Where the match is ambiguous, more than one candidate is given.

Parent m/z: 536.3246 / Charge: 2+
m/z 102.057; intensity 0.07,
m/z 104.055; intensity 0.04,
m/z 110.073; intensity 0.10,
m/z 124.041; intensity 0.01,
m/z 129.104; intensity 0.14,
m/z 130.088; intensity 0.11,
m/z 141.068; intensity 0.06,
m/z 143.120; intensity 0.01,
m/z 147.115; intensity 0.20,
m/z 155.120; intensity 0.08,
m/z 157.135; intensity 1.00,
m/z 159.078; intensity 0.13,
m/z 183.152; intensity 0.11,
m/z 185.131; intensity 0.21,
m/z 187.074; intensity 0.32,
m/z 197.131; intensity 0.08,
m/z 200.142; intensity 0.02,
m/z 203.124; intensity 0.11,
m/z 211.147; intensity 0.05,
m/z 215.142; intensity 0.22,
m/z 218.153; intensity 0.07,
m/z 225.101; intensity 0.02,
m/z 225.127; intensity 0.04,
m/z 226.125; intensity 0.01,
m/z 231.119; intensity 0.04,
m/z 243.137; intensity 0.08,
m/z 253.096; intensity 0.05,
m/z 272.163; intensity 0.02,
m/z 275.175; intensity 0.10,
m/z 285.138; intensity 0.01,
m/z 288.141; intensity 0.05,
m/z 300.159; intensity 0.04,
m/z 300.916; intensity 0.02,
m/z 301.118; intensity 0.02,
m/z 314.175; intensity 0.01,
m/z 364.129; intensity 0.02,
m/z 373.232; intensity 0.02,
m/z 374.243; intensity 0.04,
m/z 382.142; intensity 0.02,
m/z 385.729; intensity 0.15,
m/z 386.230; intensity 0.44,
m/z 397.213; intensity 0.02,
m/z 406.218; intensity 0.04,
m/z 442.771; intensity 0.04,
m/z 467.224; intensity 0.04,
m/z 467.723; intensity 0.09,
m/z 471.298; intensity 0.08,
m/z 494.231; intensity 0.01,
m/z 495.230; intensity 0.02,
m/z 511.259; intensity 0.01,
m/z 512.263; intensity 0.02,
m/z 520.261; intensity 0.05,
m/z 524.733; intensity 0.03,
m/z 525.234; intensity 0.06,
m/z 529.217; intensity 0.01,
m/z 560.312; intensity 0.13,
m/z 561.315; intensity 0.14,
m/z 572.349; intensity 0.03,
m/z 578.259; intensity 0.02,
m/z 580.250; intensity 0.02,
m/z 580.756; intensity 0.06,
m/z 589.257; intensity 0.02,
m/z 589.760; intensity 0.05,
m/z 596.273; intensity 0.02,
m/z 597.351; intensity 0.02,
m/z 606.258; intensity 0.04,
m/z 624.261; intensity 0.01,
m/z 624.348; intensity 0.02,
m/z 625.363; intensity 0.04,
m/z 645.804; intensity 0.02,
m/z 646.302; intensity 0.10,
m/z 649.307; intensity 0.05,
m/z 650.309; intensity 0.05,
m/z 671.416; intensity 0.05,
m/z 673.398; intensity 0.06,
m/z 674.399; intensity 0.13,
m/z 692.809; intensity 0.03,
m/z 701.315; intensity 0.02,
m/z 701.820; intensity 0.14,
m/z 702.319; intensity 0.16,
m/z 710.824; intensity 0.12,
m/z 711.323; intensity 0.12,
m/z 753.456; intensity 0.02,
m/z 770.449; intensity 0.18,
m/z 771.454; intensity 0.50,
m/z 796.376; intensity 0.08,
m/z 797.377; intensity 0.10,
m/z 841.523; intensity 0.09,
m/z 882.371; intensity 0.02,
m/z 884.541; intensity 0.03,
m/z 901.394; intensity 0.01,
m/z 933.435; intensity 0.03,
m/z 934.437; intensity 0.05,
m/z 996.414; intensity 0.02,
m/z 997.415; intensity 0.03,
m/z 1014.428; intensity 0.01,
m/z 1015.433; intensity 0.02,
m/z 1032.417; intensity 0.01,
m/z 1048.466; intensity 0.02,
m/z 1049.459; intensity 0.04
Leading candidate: VMGIVTPQVK [90%]
Calculated monoisotopic mass: 1070.6158 Da
Error: +17.6 ppm
Backbone bonds with an ion: 7 of 9
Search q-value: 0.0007
Observed mass: 1070.635 Da
Residues whose order the peaks leave open: V1-M2, Q8-V9
Matched peaks: 104.055 is imm. M, 129.104 is y1-18, 130.088 is y1-17, 147.115 is y1, 203.124 is a2, 231.119 is b2, 288.141 is b3, 374.243 is y3, 471.298 is y4, 572.349 is y5, 671.416 is y6, 841.523 is y8
Probably mixed in: AIELEDHFENMGAK (3+), giving 185.131 is b2, 218.153 is y2, 275.175 is y3, 314.175 is b3, 406.218 is y4, 520.261 is y5, 649.307 is y6, 796.376 is y7, 933.435 is y8, 1048.466 is y9

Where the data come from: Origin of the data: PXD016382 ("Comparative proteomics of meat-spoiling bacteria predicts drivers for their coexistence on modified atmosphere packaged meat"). Recorded for this sample: material: bacterial cells; medium: meat simulation medium; time: exponential growth phase. Proteins were cut into peptides with trypsin. Setup: Q Exactive HF-X, HCD.